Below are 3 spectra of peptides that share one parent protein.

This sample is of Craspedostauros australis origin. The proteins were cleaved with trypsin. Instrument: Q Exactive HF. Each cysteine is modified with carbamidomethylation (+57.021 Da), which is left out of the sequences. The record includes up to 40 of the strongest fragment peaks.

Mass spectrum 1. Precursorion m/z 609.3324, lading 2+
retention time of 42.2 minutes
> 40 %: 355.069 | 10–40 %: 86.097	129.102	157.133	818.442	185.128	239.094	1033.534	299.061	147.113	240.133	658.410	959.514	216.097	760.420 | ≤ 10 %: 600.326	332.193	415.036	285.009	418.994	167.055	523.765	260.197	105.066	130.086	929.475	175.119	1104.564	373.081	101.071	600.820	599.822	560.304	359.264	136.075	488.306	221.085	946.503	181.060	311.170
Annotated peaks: [(86.097, "imm. L/I"), (129.102, "y1-18"), (157.133, "a2"), (818.442, "y7"), (185.128, "b2"), (1033.534, "y9"), (147.113, "y1"), (658.410, "y6"), (216.097, "internal SQ"), (600.326, "precursor-18^2"), (260.197, "y2"), (130.086, "y1-17"), (929.475, "y8-17"), (1104.564, "y10"), (101.071, "imm. Q"), (600.820, "precursor-17^2"), (359.264, "y3"), (488.306, "y4"), (946.503, "y8")]
Top candidate: LASQCGLEVIK (0.99)

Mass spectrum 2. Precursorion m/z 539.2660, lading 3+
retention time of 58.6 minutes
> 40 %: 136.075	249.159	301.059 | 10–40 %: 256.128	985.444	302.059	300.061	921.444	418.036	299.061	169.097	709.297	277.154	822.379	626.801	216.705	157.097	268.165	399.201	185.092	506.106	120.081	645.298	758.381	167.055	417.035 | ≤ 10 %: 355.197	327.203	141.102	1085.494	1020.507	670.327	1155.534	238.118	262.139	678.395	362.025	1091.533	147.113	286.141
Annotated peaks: [(136.075, "imm. Y"), (249.159, "a2"), (256.128, "internal SPA"), (985.444, "y7"), (921.444, "y7-64"), (169.097, "internal PA"), (709.297, "y5"), (277.154, "b2"), (822.379, "y6"), (626.801, "y10^2"), (157.097, "internal SP-28"), (268.165, "internal PAV"), (399.201, "y3"), (185.092, "internal SP"), (645.298, "y5-64"), (758.381, "y6-64"), (355.197, "internal SPAV"), (141.102, "internal PA-28"), (1020.507, "y8-64"), (670.327, "y11^2"), (238.118, "internal SPA-18"), (262.139, "y2"), (147.113, "y1")]
Top candidate: LYSPAVYLYM[+15.9949]HDK (0.99)

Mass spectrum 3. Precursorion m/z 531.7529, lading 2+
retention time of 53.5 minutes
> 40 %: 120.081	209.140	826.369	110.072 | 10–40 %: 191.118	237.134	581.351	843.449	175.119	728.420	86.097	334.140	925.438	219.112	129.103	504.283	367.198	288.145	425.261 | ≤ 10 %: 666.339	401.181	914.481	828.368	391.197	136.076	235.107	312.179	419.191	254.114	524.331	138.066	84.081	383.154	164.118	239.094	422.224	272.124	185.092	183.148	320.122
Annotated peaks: [(120.081, "imm. F"), (209.140, "a2"), (826.369, "y6"), (110.072, "imm. H"), (191.118, "internal FA-28"), (237.134, "b2"), (175.119, "y1"), (86.097, "imm. L/I"), (925.438, "y7"), (219.112, "internal FA"), (666.339, "y5")]
Top candidate: HVCFACLR (0.98)

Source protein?
Clathrin heavy chain (CAUS1442_LOCUS6085, A0A7R9WUV7).

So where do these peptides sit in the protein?
HVCFACLR (32-39), LASQCGLEVIK (45-55), LYSPAVYLYMHDK (134-146).

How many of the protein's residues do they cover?
They account for 32 of the protein's 161 residues (20%).